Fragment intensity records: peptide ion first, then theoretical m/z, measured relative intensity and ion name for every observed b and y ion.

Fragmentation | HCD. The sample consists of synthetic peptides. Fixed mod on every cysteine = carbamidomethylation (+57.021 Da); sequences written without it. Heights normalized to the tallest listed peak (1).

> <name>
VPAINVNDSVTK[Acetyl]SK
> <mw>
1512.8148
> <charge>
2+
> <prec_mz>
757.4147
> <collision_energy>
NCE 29
[147.113,0.04] y1
[197.128,0.19] b2
[234.145,0.13] y2
[268.166,0.35] b3
[381.250,0.14] b4
[404.250,0.11] y3
[495.293,0.19] b5
[505.298,0.18] y4
[594.361,0.07] b6
[604.366,0.04] y5
[623.836,0.03] y11++
[659.354,0.01] y12++
[691.398,0.14] y6
[707.880,1.00] y13++
[806.425,0.10] y7
[823.431,0.04] b8
[910.463,0.03] b9
[920.468,0.43] y8
[1009.531,0.02] b10
[1019.537,0.21] y9
[1110.579,0.01] b11
[1133.580,0.55] y10
[1246.664,0.17] y11
[1317.701,0.19] y12
[1414.754,0.03] y13

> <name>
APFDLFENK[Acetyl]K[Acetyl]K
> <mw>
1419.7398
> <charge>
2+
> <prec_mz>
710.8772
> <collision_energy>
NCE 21
[147.113,0.20] y1
[169.097,0.20] b2
[316.166,0.15] b3
[317.218,0.12] y2
[431.193,0.33] b4
[487.324,0.10] y3
[495.785,0.03] y7++
[544.277,0.48] b5
[601.367,0.34] y4
[626.832,0.42] y9++
[637.824,0.04] b10++
[675.359,1.00] y10++
[691.345,0.31] b6
[730.409,0.54] y5
[820.388,0.21] b7
[877.478,0.82] y6
[934.430,0.05] b8
[990.562,0.29] y7
[1104.536,0.07] b9
[1105.589,0.33] y8
[1252.657,0.29] y9
[1274.642,0.21] b10
[1349.710,0.01] y10

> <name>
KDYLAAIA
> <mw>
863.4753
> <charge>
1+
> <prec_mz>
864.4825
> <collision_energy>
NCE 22
[244.129,0.02] b2
[407.193,0.02] b3
[520.277,0.09] b4
[591.314,0.18] b5
[621.361,0.02] y6
[662.351,0.41] b6
[775.435,1.00] b7

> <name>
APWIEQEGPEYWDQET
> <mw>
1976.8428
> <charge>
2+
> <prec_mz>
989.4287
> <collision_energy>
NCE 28
[120.066,0.20] y1
[169.097,0.10] b2
[249.108,0.27] y2
[355.176,0.51] b3
[377.167,0.25] y3
[468.261,0.39] b4
[492.194,0.18] y4
[597.303,0.38] b5
[678.273,0.29] y5
[725.362,0.39] b6
[841.336,0.14] y6
[854.404,0.83] b7
[911.426,0.46] b8
[1067.432,0.17] y8
[1124.453,0.16] y9
[1137.521,1.00] b10
[1300.584,0.99] b11
[1486.664,0.29] b12
[1601.691,0.21] b13
[1729.749,0.07] b14

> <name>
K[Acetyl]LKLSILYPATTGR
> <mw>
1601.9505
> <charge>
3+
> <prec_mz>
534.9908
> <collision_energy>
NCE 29
[284.197,0.02] b2
[301.666,0.61] y6++
[333.188,0.02] y3
[363.250,0.01] b6++
[383.198,0.08] y7++
[419.792,0.02] b7++
[434.236,0.14] y4
[505.273,0.19] y5
[525.376,0.02] b4
[602.326,1.00] y6
[612.408,0.03] b5
[725.492,0.23] b6
[765.389,0.13] y7
[838.576,0.36] b7
[878.473,0.02] y8
[1001.639,0.12] b8

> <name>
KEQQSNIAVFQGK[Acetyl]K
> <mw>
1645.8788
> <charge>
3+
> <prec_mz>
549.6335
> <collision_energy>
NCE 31
[147.113,0.06] y1
[257.635,0.02] b4++
[258.145,0.02] b2
[301.151,0.02] b5++
[317.218,0.10] y2
[325.187,0.11] y5++
[358.172,0.11] b6++
[374.240,0.45] y3
[374.721,0.03] y6++
[386.203,0.05] b3
[414.714,0.21] b7++
[450.233,0.05] b8++
[502.298,0.28] y4
[514.262,0.09] b4
[601.294,0.07] b5
[649.367,1.00] y5
[715.337,0.74] b6
[748.435,0.87] y6
[819.472,0.55] y7
[828.421,0.40] b7
[899.458,0.37] b8
[932.556,0.04] y8
[998.527,0.12] b9

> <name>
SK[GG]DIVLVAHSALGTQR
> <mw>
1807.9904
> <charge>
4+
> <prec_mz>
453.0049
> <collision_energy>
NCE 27
[175.119,0.05] y1
[303.178,0.05] y2
[330.177,0.09] b2
[404.225,0.04] y3
[435.233,0.63] y8++
[445.204,0.28] b3
[461.247,0.36] y4
[470.752,0.37] y9++
[520.286,0.65] y10++
[558.288,0.69] b4
[574.331,0.16] y5
[576.828,1.00] y11++
[618.341,0.11] b11++
[626.362,0.35] y12++
[645.368,0.20] y6
[657.357,0.40] b5
[732.400,0.54] y7
[770.441,0.07] b6
[869.459,0.14] y8
[940.496,0.14] y9

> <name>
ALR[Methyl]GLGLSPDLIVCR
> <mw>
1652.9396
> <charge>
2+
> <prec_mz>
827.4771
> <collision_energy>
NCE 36
[175.119,0.40] y1
[185.128,0.10] b2
[335.150,0.06] y2
[355.245,0.14] b3
[434.218,0.06] y3
[497.788,0.14] b10++
[554.330,0.05] b11++
[660.386,0.95] y5
[695.456,0.06] b7
[782.488,0.24] b8
[872.466,0.26] y7
[959.498,0.33] y8
[994.568,1.00] b10
[1072.582,0.08] y9
[1107.652,0.28] b11
[1129.603,0.37] y10
[1220.736,0.17] b12
[1242.688,0.09] y11
[1299.709,0.50] y12
[1319.805,0.09] b13

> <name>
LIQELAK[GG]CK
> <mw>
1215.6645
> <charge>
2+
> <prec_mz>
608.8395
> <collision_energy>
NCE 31
[147.113,0.11] y1
[227.175,0.30] b2
[307.143,0.24] y2
[355.234,0.14] b3
[367.205,0.06] y5++
[484.277,0.15] b4
[495.755,0.14] y7++
[549.281,0.40] y3
[620.318,0.67] y4
[733.403,0.55] y5
[862.445,0.73] y6
[990.504,1.00] y7

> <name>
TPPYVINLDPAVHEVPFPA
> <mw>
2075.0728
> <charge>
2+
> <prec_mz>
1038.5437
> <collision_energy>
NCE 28
[187.108,1.00] y2
[199.108,0.26] b2
[296.160,0.10] b3
[334.176,0.04] y3
[431.229,0.47] y4
[459.224,0.15] b4
[530.297,0.12] y5
[558.292,0.36] b5
[671.376,0.21] b6
[709.377,0.07] b13++
[759.901,0.03] y14++
[773.899,0.22] b14++
[785.419,0.07] b7
[796.399,0.11] y7
[809.435,0.03] y15++
[823.433,0.40] b15++
[871.959,0.04] b16++
[895.467,0.08] y8
[898.503,0.11] b8
[939.493,0.10] y17++
[945.493,0.25] b17++
[966.504,0.03] y9
[988.020,0.33] y18++
[994.020,0.03] b18++
[1013.530,0.24] b9
[1063.557,0.39] y10
[1178.584,0.14] y11
[1280.688,0.07] b12
[1291.668,0.08] y12
[1405.711,0.21] y13
[1518.795,0.18] y14
[1546.790,0.06] b14
[1617.864,0.08] y15
[1645.858,0.29] b15
[1877.980,0.12] y17
[1889.980,0.06] b17

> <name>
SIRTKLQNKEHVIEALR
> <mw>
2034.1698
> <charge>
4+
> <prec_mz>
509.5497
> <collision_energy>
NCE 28
[175.119,0.09] y1
[301.187,0.06] y5++
[350.229,0.03] b6++
[350.721,0.06] y6++
[359.240,0.12] y3
[419.251,0.03] y7++
[445.921,0.28] b11+++
[446.249,0.22] y11+++
[478.944,1.00] b12+++
[483.944,0.06] y12+++
[488.283,0.47] y4
[516.639,0.34] b13+++
[559.653,0.06] b14+++
[583.332,0.03] b15+++
[586.367,0.06] b5
[601.367,0.53] y5
[604.841,0.06] y10++
[668.378,0.19] b11++
[668.870,0.16] y11++
[700.435,0.06] y6
[717.912,0.06] b12++